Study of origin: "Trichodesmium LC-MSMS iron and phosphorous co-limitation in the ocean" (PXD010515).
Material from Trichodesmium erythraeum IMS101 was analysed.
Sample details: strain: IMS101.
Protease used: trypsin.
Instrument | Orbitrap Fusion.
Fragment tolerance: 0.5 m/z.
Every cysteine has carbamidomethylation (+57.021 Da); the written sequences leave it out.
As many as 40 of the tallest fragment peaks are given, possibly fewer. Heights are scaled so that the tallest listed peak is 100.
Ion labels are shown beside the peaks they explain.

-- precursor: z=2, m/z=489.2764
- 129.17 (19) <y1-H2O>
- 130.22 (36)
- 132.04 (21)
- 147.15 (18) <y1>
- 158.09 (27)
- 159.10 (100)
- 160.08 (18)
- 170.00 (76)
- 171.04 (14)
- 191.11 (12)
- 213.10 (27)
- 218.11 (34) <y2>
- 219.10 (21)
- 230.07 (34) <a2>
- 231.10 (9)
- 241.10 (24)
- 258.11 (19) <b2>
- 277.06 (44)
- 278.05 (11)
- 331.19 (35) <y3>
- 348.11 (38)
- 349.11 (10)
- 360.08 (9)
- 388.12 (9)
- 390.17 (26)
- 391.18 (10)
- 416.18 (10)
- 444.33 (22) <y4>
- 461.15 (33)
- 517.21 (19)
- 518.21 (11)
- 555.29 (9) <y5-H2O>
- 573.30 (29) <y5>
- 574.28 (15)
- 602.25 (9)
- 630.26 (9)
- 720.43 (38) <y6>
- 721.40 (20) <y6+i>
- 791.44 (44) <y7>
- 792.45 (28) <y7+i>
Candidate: WAFEILAK (prob. 99%)
Mods: none
Monoisotopic mass: 976.5382 Da
Precursor mass error: +0.0 ppm
Cleavages seen: 7 of 7
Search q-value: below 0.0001
Protein: 1,4-dihydroxy-2-naphthoyl-CoA synthase (menB, Q10XC8)
Location: 219-226
Precursor neutral mass: 976.538 Da
Residues whose order the peaks leave open: none